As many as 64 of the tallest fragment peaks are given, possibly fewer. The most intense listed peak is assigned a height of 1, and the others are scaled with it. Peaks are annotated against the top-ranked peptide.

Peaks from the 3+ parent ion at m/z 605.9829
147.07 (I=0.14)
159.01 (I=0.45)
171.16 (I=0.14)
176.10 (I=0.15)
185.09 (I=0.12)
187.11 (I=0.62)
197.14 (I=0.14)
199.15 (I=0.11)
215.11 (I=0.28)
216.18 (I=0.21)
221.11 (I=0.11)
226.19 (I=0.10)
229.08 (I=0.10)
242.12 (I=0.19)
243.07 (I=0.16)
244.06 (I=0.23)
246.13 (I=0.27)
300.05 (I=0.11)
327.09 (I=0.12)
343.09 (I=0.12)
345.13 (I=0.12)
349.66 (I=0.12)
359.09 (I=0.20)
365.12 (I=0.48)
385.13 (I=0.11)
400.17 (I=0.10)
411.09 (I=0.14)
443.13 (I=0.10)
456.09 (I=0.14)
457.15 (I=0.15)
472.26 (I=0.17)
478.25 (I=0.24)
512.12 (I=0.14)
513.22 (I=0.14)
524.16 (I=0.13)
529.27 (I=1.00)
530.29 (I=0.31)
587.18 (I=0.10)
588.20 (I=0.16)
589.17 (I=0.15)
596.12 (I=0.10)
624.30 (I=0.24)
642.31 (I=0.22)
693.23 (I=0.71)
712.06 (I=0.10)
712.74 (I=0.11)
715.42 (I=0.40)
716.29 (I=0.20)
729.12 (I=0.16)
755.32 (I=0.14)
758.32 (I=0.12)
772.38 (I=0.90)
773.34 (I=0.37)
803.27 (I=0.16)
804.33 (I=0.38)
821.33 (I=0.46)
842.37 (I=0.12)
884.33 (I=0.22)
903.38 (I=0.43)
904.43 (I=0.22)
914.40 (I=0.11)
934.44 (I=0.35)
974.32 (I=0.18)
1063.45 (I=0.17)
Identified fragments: imm W (159.01), y2-NH3 (229.08), y2 (246.13), y3 (359.09), b7++ (365.12), b9++ (457.15), y4 (472.26), y5 (529.27), y5 isotope (530.29), y11++ (624.30), y6 (715.42), y6 isotope (716.29), y7-NH3 (755.32), y7 (772.38), y7 isotope (773.34), b8 (842.37), y8 (903.38), y8 isotope (904.43)
Peptide: LGNGVQC[Carbamidomethyl]LAMGWGLLGR[Methyl] [85%]
Modifications: carbamidomethylation on C7 and methylation on R17
Elemental formula: C79H130N24O21S2
Theoretical neutral mass: 1814.9284 Da
Mass error: -0.8 ppm
Share of listed intensity explained: 42%
From protein: Neutrophil elastase (ELANE, P08246)
Location: 145-161
Organism: Homo sapiens
Observed mass: 1814.927 Da

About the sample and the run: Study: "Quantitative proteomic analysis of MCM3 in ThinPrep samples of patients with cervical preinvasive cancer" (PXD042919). Organism: Homo sapiens. Experimental condition: material: cervical cytology cells (ThinPrep liquid-based sample); method: Orbitrap Fusion Lumos, DDA. The digesting enzyme was trypsin. Expect fragment mass errors of up to 0.5 m/z.